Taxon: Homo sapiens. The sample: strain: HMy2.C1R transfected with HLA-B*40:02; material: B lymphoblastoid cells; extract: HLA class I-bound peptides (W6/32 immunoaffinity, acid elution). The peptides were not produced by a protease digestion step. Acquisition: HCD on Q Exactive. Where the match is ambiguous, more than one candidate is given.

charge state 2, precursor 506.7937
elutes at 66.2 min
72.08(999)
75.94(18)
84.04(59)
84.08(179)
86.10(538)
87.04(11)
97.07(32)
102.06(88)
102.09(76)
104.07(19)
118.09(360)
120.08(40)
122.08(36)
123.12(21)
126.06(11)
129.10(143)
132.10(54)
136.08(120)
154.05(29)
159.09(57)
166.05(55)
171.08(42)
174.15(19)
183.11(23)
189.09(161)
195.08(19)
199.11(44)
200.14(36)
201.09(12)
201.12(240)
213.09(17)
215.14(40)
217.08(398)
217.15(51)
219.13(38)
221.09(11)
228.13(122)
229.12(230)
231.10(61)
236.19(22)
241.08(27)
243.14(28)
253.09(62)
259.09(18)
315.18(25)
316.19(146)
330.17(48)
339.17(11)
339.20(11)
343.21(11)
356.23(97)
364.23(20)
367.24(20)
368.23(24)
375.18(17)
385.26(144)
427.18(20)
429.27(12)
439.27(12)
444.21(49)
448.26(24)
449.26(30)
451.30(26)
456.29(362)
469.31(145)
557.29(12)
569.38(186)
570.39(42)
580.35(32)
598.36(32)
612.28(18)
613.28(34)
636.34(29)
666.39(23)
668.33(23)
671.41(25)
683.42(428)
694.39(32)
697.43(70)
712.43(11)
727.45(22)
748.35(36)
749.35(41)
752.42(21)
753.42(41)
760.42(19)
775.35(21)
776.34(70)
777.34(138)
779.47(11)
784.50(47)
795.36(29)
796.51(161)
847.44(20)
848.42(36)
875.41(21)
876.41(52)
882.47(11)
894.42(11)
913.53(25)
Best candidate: SEINIAPRI
Posterior probability: 0.99
Also possible: n/a
Monoisotopic mass: 1011.5713 Da; Precursor mass error: +1.5 ppm; Intensity explained: 36%; Organism: Homo sapiens; Stretches of unproven order: S1-E2, P7-R8
Fragment annotation: 86.10 is L/I immonium, 683.42 is y6, 217.08 is b2, 456.29 is y4, 569.38 is y5, 796.51 is y7, 189.09 is a2, 385.26 is y3, 102.06 is E immonium, 84.04 is E-H2O immonium, 132.10 is y1, 444.21 is b4, 330.17 is b3, 368.23 is y3-NH3, 666.39 is y6-NH3, 427.18 is b4-NH3, 557.29 is b5, 439.27 is y4-NH3, 779.47 is y7-NH3